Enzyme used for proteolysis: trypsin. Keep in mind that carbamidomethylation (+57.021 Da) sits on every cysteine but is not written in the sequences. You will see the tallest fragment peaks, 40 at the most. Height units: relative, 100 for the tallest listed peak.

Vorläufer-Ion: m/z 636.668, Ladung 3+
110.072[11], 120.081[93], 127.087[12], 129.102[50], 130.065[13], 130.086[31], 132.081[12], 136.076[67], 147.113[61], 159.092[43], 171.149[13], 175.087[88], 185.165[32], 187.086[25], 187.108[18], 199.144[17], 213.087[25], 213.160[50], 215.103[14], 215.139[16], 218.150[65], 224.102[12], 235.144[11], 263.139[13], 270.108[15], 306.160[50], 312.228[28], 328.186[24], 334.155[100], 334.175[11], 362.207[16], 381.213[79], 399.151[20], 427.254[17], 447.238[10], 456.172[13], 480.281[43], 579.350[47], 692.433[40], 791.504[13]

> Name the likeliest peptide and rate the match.
FWITNGPDADVLVVYAK (0.99)

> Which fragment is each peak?
334.16 -> b2; 120.08 -> imm. F; 381.21 -> y3; 136.08 -> imm. Y; 218.15 -> y2; 147.11 -> y1; 306.16 -> a2; 129.10 -> y1-H2O; 213.16 -> int. VL; 579.35 -> y5; 159.09 -> imm. W; 480.28 -> y4; 692.43 -> y6; 185.17 -> int. VL-CO; 130.09 -> y1-NH3; 312.23 -> int. VLV; 213.09 -> int. PD; 328.19 -> int. DVL; 399.15 -> int. PDAD; 187.11 -> int. DV-CO; 199.14 -> int. VV; 427.25 -> int. DVLV; 362.21 -> int. VVY; 215.14 -> int. IT; 270.11 -> int. GPD; 215.10 -> int. DV; 263.14 -> int. VY; 171.15 -> int. VV-CO; 791.50 -> y7; 235.14 -> int. VY-CO; 334.18 -> int. VYA; 447.24 -> b3

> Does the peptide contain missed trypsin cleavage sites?
No.

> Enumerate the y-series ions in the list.
y1, y2, y3, y4, y5, y6 and y7.

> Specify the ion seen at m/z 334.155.
What appears at m/z 334.155 is b2, namely the first 2 residues (FW), charge 1+.